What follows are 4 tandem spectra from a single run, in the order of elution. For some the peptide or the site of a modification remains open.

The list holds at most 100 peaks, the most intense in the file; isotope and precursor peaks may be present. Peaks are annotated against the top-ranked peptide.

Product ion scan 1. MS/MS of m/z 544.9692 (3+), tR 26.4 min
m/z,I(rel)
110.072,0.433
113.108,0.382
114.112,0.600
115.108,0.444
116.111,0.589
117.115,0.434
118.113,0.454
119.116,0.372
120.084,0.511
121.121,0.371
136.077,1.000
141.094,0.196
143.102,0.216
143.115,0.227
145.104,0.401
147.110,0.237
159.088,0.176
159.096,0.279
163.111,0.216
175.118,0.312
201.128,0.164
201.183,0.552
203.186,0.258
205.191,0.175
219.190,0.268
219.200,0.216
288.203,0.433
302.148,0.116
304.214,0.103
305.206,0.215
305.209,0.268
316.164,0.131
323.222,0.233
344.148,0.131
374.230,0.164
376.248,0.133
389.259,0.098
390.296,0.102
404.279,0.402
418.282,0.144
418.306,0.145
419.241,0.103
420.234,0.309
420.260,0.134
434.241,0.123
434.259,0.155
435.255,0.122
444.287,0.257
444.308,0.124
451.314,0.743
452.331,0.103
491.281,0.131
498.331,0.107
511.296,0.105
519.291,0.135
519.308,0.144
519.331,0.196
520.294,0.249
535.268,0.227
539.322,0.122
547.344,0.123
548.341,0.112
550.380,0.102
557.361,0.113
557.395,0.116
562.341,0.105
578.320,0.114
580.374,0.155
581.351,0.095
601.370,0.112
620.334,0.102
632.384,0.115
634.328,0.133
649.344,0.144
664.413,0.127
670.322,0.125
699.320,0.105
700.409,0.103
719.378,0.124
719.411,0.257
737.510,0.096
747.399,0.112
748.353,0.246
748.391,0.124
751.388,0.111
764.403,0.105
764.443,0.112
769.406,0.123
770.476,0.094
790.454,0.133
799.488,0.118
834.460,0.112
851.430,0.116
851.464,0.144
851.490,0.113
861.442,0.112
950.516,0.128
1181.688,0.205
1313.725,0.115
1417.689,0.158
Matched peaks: 175.118 y1 +R, 444.287 y4 +GLV, 799.488 y8, 404.279 b1 +(itraq8)-V, 519.308 b2 +D, 632.384 b3 +I, 834.460 b5 +DS, 305.209 intact tag, 113.108 reporter ion, 114.112 reporter ion, 115.108 reporter ion, 116.111 reporter ion, 117.115 reporter ion, 118.113 reporter ion, 119.116 reporter ion, 121.121 reporter ion
Potential peptides:
1. (itraq8)-VDIDSGNALGLVR - low

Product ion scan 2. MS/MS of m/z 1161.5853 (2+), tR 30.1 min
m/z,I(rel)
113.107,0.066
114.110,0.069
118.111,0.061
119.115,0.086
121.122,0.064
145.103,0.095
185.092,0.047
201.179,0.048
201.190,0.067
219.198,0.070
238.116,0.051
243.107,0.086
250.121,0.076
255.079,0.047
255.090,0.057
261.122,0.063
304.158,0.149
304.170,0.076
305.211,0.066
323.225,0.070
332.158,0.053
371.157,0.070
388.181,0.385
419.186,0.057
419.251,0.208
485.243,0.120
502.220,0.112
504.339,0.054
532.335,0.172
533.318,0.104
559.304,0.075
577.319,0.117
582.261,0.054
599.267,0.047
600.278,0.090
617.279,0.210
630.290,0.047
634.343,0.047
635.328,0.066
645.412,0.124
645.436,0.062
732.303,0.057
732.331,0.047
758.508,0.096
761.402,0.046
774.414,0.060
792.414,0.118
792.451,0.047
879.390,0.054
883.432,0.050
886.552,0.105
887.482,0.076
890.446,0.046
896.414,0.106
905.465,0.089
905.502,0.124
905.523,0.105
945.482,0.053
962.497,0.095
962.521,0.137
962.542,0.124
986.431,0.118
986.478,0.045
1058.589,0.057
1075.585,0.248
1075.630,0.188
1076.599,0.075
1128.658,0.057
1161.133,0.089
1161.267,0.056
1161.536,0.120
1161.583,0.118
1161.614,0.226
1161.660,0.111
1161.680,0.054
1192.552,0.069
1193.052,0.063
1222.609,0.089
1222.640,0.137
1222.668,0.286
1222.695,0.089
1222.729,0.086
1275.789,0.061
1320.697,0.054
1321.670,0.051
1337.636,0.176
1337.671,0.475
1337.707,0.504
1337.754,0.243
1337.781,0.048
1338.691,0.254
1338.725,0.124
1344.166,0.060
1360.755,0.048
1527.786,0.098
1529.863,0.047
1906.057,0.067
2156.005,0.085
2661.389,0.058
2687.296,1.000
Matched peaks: no assignments
Potential peptides: not identified

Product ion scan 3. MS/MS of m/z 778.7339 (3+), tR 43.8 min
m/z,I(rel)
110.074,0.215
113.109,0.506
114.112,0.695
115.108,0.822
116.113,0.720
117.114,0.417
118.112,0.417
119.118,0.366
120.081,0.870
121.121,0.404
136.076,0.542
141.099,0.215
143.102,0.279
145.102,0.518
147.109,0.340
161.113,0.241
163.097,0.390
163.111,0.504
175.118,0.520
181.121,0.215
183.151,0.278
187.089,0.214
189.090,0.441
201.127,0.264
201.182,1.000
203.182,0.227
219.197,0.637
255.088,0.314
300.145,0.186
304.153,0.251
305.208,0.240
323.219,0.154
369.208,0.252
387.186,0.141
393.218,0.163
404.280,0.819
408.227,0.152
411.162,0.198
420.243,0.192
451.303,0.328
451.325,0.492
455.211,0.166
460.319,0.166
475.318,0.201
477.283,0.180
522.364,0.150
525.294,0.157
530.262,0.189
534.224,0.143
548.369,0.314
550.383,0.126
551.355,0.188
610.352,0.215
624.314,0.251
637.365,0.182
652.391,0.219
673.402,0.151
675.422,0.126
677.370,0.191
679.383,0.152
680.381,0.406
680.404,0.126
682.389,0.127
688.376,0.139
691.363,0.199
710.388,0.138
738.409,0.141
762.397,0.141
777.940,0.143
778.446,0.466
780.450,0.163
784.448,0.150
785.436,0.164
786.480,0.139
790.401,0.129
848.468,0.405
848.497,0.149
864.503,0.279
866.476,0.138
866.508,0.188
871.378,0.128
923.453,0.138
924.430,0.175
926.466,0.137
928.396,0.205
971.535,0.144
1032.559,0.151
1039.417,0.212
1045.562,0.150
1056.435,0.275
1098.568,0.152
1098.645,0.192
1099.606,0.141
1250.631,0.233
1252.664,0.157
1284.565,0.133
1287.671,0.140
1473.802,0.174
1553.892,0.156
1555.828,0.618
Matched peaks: no assignments
Potential peptides: not identified

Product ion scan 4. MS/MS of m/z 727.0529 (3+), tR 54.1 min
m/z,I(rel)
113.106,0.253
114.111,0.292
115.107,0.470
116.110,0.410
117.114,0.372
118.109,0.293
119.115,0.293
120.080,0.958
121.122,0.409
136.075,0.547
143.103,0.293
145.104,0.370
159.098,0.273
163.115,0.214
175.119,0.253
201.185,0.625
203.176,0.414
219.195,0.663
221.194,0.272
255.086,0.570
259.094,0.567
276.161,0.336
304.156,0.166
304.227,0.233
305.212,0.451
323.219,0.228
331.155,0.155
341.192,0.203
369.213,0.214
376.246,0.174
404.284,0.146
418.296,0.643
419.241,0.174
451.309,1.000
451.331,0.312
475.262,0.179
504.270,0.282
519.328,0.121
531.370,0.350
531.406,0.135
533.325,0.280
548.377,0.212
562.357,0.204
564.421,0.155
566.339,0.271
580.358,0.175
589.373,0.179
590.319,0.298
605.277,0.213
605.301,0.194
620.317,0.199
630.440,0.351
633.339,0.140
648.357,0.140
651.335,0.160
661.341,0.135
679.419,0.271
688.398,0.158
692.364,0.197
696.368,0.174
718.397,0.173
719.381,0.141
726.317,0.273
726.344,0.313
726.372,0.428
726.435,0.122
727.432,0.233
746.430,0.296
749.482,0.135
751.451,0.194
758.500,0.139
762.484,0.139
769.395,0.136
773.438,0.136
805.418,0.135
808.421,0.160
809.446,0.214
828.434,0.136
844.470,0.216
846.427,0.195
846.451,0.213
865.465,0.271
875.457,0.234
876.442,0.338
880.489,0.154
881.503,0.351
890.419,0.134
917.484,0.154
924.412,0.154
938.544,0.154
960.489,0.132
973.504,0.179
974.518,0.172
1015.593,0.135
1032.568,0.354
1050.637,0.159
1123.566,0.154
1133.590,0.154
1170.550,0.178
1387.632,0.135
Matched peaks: no assignments
Potential peptides: unassigned

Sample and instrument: Sample from Arachis hypogaea. The digesting enzyme was trypsin. What were the spectra measured on? TripleTOF 5600.